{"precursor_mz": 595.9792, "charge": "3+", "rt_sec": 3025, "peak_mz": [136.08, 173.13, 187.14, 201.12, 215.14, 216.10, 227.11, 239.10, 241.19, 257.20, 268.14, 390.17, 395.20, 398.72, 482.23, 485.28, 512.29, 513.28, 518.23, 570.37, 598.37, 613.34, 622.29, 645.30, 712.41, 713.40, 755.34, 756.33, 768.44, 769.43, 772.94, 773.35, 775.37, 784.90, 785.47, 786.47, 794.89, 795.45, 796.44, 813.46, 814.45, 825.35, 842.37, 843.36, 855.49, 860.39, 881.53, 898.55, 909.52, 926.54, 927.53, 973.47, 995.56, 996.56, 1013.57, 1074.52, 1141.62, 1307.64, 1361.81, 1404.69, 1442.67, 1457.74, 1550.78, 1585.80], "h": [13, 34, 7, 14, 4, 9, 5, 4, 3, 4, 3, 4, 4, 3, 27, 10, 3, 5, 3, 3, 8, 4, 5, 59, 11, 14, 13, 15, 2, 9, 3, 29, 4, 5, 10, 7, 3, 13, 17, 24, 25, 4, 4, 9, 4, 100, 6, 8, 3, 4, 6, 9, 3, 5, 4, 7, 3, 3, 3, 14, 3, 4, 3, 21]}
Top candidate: SLQRLNTLSQYSRYG
Certainty: confident, 99%
Modified residues: none
Monoisotopic mass: 1784.9169 Da
Mass error: -0.7 ppm
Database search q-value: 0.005
Protein's organism: Homo sapiens
Measured neutral mass: 1784.916 Da
Residues whose order the peaks leave open: S1-L2, Y14-G15
Annotation: {"136.08": "Y immonium", "173.13": "a2", "187.14": "internal TL-CO", "201.12": "b2", "215.14": "internal TL", "216.10": "internal NT", "239.10": "y2", "395.20": "y3", "398.72": "b7-NH3 2+", "482.23": "y4", "485.28": "b4", "512.29": "internal QRLN", "570.37": "a5", "598.37": "b5", "645.30": "y5", "712.41": "b6", "755.34": "y6-H2O", "756.33": "y6-NH3", "773.35": "y6", "784.90": "y13-NH3 2+", "795.45": "b7-H2O", "813.46": "b7", "842.37": "y7-H2O", "843.36": "y7-NH3", "860.39": "y7", "898.55": "a8", "909.52": "b8-NH3", "926.54": "b8", "973.47": "y8", "995.56": "b9-H2O", "996.56": "b9-NH3", "1013.57": "b9", "1074.52": "y9", "1141.62": "b10", "1457.74": "y12", "1585.80": "y13"}

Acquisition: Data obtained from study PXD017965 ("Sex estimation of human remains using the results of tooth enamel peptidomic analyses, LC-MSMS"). This sample is of Homo sapiens origin. Conditions of this sample: material: tooth enamel (archaeological remains). There was no protease digestion in this experiment. The peptides were measured on Q Exactive.